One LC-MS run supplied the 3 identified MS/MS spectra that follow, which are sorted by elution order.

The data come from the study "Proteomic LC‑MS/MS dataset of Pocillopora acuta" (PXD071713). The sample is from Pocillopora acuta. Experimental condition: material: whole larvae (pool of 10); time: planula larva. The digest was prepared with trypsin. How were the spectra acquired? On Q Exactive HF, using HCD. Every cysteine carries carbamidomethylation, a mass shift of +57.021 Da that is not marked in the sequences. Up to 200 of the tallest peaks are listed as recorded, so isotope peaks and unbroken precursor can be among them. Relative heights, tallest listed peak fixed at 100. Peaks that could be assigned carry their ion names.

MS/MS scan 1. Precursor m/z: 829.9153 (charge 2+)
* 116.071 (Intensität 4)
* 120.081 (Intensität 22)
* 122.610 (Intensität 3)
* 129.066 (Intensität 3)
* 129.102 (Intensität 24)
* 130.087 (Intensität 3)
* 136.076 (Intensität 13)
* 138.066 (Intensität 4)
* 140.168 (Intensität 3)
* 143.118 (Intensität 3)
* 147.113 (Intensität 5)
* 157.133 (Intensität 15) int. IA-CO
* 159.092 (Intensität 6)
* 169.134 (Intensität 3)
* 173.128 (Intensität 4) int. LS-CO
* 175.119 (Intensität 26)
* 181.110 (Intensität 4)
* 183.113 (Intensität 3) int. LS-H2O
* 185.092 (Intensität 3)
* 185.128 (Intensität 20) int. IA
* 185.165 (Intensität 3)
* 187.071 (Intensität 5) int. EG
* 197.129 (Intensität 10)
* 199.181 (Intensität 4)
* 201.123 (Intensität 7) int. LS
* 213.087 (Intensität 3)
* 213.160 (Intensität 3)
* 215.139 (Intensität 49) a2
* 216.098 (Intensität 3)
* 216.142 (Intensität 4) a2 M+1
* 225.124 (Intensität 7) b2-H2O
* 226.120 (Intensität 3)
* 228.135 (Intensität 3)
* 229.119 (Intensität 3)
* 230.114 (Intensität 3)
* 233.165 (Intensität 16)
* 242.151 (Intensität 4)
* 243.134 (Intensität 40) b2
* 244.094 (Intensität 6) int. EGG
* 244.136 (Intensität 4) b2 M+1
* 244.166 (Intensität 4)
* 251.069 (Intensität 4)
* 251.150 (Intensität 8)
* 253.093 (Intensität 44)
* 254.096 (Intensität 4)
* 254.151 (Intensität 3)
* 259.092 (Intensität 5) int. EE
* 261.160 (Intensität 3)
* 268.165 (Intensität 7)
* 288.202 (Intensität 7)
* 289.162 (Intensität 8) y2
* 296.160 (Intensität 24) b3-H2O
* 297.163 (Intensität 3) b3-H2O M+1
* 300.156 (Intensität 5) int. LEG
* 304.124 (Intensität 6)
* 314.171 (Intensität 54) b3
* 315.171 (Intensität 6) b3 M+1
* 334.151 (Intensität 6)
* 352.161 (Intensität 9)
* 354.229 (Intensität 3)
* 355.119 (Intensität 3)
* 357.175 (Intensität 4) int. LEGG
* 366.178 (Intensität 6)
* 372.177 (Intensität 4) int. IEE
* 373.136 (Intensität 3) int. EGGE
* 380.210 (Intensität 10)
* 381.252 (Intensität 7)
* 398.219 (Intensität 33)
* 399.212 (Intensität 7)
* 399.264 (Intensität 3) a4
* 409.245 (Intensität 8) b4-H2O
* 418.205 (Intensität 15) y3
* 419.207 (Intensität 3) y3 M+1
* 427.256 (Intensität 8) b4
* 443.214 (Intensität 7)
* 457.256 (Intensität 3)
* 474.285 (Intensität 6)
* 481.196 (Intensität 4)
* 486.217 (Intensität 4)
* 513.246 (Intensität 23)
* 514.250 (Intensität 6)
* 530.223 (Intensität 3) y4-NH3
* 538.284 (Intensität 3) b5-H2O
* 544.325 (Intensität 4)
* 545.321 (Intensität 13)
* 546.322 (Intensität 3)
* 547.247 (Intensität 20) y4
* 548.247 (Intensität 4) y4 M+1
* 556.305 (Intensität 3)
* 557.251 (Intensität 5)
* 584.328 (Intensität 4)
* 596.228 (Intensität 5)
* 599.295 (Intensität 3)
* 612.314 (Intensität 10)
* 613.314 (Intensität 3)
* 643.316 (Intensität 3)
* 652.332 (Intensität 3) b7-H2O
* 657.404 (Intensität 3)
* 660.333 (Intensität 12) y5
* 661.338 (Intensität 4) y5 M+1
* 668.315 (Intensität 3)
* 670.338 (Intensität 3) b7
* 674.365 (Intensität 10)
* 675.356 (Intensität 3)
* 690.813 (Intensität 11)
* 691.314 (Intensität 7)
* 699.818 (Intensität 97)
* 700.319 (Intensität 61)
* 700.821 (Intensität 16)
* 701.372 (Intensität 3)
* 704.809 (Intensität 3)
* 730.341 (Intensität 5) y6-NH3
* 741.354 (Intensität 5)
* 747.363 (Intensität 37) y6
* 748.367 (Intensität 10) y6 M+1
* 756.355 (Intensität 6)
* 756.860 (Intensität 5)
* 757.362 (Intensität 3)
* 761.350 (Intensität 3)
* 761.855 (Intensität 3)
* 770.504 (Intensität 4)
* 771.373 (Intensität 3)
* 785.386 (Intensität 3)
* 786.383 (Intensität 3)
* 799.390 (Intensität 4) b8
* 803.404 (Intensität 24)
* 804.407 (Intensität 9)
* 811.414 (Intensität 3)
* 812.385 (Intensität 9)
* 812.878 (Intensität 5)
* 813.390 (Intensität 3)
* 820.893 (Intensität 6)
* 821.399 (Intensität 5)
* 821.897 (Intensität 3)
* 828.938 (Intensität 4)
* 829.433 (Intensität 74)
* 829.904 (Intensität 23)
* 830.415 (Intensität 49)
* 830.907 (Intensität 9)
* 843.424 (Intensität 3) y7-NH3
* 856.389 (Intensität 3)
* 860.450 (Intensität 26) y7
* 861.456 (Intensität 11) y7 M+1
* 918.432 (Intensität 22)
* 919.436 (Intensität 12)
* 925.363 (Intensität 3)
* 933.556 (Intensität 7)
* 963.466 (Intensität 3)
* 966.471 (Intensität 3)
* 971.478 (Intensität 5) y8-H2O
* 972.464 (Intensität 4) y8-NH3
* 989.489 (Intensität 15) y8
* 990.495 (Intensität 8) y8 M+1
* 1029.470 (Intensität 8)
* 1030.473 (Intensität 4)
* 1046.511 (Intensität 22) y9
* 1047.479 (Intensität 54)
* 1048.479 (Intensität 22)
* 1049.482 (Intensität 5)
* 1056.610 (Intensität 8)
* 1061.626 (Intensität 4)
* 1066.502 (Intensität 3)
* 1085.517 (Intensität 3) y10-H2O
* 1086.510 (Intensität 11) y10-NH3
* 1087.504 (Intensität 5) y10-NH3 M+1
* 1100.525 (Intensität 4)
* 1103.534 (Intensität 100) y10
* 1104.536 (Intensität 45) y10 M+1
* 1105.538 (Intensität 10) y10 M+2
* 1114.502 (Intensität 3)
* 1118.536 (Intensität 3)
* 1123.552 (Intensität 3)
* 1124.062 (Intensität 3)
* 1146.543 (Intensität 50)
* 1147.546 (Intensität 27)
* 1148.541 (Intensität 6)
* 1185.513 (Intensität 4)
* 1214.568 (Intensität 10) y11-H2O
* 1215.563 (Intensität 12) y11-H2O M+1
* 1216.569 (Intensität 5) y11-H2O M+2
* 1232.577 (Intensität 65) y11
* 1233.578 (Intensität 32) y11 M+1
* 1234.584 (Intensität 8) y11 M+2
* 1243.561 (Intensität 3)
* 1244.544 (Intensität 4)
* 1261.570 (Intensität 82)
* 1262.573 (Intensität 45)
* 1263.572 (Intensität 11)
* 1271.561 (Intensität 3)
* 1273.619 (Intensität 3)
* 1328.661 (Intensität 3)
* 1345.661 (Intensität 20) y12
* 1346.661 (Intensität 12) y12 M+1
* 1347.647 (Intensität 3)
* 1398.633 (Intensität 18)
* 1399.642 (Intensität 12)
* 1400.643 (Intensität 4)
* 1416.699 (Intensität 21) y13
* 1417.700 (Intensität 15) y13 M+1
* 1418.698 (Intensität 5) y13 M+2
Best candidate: EIALEGGELSIEERN
Estimated probability: 99%
Calculated mass: 1657.8159 Da
Backbone bonds with an ion: 12 of 14

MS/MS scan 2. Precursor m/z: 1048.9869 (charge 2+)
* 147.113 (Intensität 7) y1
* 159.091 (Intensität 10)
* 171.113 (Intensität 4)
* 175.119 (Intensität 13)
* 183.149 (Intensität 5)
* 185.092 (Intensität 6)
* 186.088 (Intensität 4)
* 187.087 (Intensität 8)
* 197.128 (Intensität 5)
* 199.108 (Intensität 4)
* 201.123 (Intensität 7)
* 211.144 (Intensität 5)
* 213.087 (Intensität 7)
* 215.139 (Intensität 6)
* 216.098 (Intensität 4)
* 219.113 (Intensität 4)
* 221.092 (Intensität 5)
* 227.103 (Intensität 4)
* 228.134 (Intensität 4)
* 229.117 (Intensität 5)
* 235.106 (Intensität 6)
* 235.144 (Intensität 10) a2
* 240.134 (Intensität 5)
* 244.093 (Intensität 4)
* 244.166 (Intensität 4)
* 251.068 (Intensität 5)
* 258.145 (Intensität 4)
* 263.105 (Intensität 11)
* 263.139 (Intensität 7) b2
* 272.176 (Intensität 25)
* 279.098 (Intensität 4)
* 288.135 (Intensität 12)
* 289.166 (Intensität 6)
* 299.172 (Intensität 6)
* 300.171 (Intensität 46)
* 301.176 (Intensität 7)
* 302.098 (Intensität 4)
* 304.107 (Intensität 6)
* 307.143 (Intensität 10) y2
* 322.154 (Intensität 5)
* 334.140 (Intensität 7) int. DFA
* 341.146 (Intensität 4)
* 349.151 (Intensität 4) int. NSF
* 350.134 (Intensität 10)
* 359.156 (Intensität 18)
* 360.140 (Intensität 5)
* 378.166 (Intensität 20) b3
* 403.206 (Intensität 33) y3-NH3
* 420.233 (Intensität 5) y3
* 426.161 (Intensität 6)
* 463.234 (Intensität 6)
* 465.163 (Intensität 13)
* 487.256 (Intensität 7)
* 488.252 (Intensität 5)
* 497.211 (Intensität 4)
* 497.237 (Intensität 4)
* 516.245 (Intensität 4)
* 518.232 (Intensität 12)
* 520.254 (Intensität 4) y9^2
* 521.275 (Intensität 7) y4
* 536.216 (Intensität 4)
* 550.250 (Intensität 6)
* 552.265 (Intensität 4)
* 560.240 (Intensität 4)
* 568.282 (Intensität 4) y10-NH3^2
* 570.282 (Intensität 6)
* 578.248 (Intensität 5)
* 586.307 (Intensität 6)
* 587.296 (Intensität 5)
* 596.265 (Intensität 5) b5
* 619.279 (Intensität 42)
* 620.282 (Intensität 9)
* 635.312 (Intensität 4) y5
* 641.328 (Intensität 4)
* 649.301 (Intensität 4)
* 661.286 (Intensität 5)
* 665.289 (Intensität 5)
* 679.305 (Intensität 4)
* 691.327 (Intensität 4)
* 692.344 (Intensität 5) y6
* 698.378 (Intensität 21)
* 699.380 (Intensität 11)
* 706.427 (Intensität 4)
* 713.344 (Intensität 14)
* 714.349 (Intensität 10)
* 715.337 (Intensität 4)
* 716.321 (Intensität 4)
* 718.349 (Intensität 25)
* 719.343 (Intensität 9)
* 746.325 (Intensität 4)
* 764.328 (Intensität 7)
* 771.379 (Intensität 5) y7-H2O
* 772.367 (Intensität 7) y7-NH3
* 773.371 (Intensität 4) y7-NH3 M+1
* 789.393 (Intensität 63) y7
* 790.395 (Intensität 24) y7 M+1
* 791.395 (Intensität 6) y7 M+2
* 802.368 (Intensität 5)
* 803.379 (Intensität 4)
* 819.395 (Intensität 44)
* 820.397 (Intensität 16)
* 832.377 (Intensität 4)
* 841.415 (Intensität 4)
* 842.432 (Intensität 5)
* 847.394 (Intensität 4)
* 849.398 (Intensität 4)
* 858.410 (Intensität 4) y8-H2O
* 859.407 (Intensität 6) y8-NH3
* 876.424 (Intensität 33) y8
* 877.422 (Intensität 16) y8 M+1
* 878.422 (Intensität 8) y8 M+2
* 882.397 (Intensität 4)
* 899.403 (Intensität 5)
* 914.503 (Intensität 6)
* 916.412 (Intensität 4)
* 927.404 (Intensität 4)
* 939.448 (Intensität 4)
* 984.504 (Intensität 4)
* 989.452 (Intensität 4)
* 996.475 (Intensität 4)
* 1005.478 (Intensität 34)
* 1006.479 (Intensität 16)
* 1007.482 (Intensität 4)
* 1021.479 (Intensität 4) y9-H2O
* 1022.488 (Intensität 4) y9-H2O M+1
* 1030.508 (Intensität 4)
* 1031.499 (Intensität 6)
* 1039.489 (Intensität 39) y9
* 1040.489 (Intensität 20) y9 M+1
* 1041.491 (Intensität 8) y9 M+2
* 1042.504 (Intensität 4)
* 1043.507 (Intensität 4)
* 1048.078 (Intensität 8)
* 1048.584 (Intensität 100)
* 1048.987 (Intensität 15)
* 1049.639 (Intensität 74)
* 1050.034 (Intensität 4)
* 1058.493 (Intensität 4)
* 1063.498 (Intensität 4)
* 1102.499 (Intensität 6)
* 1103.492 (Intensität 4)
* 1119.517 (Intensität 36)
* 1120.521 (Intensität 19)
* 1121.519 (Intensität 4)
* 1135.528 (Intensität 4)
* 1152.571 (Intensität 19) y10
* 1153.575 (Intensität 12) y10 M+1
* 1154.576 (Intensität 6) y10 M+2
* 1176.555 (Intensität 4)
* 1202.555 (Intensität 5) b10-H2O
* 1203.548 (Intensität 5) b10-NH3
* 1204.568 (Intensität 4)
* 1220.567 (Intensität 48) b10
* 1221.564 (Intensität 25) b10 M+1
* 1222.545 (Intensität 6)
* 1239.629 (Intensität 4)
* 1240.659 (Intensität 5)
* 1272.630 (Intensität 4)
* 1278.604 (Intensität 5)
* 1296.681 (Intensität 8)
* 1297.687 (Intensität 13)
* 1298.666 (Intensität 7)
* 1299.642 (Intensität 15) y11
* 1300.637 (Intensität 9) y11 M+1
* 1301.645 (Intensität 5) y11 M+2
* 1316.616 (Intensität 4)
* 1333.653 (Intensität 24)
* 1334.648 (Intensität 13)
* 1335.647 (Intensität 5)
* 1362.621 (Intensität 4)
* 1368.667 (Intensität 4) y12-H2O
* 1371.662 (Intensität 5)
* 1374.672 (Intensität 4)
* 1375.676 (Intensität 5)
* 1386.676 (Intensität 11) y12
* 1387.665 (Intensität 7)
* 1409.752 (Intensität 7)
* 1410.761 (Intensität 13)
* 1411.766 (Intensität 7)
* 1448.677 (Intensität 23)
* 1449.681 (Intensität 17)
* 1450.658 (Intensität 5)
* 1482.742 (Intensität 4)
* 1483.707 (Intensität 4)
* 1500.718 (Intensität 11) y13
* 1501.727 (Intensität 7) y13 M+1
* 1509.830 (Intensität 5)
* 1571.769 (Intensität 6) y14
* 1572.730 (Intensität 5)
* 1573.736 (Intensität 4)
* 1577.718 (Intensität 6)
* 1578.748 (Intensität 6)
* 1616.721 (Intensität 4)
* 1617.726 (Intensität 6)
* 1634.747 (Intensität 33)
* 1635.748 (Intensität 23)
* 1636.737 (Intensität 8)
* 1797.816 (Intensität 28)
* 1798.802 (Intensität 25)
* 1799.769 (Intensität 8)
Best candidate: VYDFANSFIYSPGNTLCK via the M+1 peak
Estimated probability: 90%
Close rivals: VYDFAN[Deamidated]SFIYSPGNTLCK [5%]
The extra dalton could be deamidation or an isotope peak.
Calculated mass: 2094.9721 Da
Backbone bonds with an ion: 16 of 17

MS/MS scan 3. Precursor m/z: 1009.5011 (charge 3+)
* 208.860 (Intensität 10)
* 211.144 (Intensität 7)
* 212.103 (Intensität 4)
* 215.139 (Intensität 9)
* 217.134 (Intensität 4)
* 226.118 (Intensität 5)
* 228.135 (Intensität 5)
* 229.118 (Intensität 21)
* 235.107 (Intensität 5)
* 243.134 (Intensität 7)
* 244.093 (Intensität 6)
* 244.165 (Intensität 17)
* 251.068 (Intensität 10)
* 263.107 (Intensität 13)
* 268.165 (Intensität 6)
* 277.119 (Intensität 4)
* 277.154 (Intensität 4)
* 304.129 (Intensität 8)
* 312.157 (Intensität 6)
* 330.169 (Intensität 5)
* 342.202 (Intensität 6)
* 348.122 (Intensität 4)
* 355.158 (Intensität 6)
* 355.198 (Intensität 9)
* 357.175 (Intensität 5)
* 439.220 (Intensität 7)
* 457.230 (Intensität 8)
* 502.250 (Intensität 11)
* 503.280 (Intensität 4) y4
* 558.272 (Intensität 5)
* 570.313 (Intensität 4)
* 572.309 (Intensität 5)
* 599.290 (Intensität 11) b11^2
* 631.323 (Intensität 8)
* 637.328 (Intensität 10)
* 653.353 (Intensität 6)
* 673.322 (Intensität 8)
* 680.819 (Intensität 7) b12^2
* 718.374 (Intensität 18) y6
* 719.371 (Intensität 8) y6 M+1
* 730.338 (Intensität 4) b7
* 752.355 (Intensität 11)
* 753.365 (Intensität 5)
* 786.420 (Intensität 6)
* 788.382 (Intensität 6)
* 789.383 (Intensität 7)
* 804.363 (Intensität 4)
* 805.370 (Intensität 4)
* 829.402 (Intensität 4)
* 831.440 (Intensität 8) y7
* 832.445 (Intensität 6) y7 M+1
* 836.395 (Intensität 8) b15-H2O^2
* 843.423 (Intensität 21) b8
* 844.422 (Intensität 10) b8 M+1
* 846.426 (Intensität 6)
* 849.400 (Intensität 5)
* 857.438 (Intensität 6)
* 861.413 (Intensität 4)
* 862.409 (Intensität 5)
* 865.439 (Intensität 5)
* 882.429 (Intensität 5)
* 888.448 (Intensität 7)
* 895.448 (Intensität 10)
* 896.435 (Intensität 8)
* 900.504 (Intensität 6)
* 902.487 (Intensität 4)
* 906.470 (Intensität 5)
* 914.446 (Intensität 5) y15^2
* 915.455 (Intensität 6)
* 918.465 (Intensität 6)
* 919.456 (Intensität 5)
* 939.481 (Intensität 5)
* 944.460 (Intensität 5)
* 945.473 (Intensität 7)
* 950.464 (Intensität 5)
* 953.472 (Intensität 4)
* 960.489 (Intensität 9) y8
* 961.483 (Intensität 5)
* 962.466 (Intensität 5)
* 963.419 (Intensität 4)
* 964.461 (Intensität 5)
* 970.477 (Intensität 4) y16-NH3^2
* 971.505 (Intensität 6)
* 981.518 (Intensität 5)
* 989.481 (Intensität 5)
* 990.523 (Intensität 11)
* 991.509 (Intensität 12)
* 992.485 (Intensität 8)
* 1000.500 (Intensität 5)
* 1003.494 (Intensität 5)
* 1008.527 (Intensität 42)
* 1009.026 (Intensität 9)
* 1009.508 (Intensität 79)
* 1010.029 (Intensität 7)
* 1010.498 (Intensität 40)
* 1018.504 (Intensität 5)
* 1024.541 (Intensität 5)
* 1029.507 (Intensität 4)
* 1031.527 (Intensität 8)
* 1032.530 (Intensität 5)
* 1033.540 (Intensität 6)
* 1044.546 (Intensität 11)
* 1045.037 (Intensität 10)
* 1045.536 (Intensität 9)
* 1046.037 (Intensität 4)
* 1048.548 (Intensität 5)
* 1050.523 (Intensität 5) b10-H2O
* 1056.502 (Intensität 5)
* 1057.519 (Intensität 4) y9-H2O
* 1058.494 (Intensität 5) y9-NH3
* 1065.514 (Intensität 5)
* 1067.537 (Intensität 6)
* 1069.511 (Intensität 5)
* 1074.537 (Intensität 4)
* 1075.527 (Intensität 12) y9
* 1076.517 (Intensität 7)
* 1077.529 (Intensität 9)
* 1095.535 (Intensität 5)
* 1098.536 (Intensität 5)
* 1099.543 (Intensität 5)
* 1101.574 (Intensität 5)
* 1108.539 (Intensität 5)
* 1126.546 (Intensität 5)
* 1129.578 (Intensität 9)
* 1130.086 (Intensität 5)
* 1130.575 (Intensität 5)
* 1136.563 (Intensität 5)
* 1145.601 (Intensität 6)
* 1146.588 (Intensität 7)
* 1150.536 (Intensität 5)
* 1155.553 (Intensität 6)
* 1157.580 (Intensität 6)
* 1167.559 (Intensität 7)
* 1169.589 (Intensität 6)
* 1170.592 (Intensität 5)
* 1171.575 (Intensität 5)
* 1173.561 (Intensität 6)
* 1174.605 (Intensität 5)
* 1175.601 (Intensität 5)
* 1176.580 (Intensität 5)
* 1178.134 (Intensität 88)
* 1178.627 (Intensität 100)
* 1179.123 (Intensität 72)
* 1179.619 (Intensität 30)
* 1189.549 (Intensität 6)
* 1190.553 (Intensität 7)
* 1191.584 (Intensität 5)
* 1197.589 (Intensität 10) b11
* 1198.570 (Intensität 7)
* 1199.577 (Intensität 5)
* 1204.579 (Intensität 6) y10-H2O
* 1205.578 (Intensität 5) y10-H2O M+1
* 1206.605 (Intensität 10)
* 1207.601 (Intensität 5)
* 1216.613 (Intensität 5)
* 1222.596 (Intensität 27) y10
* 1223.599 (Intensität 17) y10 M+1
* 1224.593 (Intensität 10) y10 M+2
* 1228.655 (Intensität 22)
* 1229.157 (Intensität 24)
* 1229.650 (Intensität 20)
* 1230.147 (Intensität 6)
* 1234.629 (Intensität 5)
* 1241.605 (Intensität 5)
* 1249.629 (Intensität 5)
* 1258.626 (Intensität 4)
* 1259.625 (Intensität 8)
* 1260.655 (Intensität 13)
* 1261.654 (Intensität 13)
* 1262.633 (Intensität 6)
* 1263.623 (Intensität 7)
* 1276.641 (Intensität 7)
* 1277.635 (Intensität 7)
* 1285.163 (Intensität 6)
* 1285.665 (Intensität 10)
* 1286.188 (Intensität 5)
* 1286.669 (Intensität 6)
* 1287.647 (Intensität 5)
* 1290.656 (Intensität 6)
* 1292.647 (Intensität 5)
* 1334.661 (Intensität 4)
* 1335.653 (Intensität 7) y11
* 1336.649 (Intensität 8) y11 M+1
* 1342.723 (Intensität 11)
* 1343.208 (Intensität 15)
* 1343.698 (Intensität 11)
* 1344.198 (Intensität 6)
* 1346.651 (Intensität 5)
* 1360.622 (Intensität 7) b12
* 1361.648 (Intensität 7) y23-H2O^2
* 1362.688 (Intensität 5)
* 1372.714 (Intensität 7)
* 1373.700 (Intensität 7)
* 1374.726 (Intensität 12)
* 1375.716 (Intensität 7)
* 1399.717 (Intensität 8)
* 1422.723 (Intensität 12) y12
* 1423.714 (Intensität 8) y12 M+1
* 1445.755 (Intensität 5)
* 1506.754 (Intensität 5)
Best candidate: GINDSKDLPQEYLESIFDEISQNEIK via the M+2 peak
Estimated probability: 90%
Calculated mass: 3023.4611 Da
Backbone bonds with an ion: 12 of 25